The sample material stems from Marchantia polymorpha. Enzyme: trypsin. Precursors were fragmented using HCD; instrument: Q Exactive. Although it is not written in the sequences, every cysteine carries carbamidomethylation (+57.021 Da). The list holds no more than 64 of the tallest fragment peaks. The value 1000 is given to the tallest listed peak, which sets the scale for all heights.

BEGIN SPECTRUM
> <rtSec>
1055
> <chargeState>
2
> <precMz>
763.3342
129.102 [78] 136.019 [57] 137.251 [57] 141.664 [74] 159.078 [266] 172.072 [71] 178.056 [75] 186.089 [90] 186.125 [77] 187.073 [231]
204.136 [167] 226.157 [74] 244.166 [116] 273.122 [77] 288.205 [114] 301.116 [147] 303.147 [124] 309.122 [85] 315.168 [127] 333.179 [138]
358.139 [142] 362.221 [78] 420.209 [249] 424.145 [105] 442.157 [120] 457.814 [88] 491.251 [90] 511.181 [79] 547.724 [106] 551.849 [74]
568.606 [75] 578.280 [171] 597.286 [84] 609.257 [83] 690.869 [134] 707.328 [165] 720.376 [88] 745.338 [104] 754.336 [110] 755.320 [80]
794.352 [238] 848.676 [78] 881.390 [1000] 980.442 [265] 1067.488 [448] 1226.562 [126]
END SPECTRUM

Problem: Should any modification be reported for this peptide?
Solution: The answer is no.

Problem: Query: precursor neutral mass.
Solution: The m/z less the proton mass (1.00728), all multiplied by 2, is 1524.654 Da.

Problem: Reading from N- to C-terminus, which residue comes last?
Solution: Lysine (K)

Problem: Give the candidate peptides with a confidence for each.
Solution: DANGTSVSSESASEGK
Posterior probability: 99%
Competing matches: none found

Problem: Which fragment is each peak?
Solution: 881.390 [y9]; 1067.488 [y11]; 159.078 [a2]; 980.442 [y10]; 420.209 [y4]; 794.352 [y8]; 187.073 [b2]; 578.280 [y6]; 204.136 [y2]; 707.328 [y7]; 301.116 [b3]; 358.139 [b4]; 333.179 [y3]; 315.168 [y3-H2O]; 442.157 [b5-NH3]; 754.336 [precursor-H2O^2]; 491.251 [y5]; 186.089 [int. AN]; 129.102 [y1-H2O]; 186.125 [y2-H2O]; 273.122 [a3]; 172.072 [int. NG]

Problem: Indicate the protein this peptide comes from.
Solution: Protein arginine N-methyltransferase domain-containing protein (Mp_5g14740, A0AAF6BIF2), residues 262 to 277 (shared; other genes: 1).